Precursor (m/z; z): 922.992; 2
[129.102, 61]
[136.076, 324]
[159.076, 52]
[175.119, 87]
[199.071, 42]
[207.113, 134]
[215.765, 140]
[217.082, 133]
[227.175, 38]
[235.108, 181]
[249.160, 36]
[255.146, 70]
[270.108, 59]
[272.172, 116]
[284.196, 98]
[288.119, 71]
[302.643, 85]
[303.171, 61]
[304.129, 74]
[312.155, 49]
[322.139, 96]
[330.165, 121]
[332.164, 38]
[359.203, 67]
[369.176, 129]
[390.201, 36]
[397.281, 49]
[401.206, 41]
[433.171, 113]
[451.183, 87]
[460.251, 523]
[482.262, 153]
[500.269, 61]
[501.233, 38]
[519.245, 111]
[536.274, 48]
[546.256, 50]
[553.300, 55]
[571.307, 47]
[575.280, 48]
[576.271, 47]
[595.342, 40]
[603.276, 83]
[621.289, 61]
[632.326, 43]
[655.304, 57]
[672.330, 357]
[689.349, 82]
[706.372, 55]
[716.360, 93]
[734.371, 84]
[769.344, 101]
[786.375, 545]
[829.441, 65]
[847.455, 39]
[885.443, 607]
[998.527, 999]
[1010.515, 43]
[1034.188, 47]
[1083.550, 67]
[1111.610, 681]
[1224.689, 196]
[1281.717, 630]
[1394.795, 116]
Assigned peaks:
| m/z | ion |
|---|---|
| 175.119 | y1 |
| 272.172 | y2 |
| 359.203 | y3 |
| 460.251 | y4 |
| 575.280 | y5 |
| 672.330 | y6 |
| 786.375 | y7 |
| 885.443 | y8 |
| 998.527 | y9 |
| 1111.610 | y10 |
| 1224.689 | y11 |
| 1281.717 | y12 |
| 1394.795 | y13 |
| 235.108 | b2 |
| 322.139 | b3 |
| 451.183 | b4 |
| 621.289 | b6 |
| 734.371 | b7 |
| 847.455 | b8 |
| 255.146 | y2-NH3 |
| 655.304 | y6-NH3 |
| 769.344 | y7-NH3 |
| 304.129 | b3-H2O |
| 433.171 | b4-H2O |
| 546.256 | b5-H2O |
| 603.276 | b6-H2O |
| 716.360 | b7-H2O |
| 829.441 | b8-H2O |
| 207.113 | a2 |
| 159.076 | int AS |
| 199.071 | int SE-H2O |
| 217.082 | int SE |
| 227.175 | int LI |
| 270.108 | int ASE-H2O |
| 284.196 | int LGL |
| 288.119 | int ASE |
| 312.155 | int SEL-H2O |
| 330.165 | int SEL |
| 397.281 | int LGLI |
| 401.206 | int ASEL |
| 136.076 | imm Y |
Candidates:
  YASELGLILVNPDTSPR	0.99
Theoretical neutral mass: 1843.9680 Da
Source protein: S-formylglutathione hydrolase (EmuJ_000438400, A0A068XXJ5)
Taxon: Echinococcus multilocularis
Measured neutral mass: 1843.969 Da
Order not fixed by the main ion series: Y1-A2

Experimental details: The sample comes from Echinococcus multilocularis. Experimental condition: material: metacestode vesicle tissue; method: nanoLC C18, Q Exactive, data-dependent label-free. Peptides were produced with trypsin as the protease. Fragmentation was done with HCD.